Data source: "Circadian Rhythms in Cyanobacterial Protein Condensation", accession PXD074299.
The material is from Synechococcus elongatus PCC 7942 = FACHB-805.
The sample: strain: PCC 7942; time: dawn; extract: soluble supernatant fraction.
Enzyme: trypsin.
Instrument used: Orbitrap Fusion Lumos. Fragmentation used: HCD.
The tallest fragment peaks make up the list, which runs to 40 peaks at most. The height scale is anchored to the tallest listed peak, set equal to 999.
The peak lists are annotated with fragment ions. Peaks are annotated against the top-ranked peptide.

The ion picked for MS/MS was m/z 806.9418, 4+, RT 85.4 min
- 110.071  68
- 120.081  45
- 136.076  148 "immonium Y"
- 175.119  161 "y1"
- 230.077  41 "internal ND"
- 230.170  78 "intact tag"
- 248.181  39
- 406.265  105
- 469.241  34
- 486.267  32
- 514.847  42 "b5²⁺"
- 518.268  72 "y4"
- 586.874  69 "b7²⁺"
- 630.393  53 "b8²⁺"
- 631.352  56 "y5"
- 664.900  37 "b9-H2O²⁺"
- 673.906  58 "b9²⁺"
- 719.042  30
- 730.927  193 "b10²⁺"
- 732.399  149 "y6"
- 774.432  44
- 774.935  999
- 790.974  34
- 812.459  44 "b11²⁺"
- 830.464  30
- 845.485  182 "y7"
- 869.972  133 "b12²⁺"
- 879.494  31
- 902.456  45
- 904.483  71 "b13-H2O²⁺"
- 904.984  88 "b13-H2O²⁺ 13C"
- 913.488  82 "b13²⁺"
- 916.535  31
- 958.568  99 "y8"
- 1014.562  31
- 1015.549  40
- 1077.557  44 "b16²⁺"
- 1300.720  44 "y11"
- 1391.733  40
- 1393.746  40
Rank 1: (+229.16)-K(+229.16)VTLQGSSSNYDSVNDLLLTLQQSR
Assignment confidence: 99%
Share of listed intensity explained: 53%; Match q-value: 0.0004; Order not shown by the fragments: K1-Q5, G6-S7, N15-D16, Q22-S24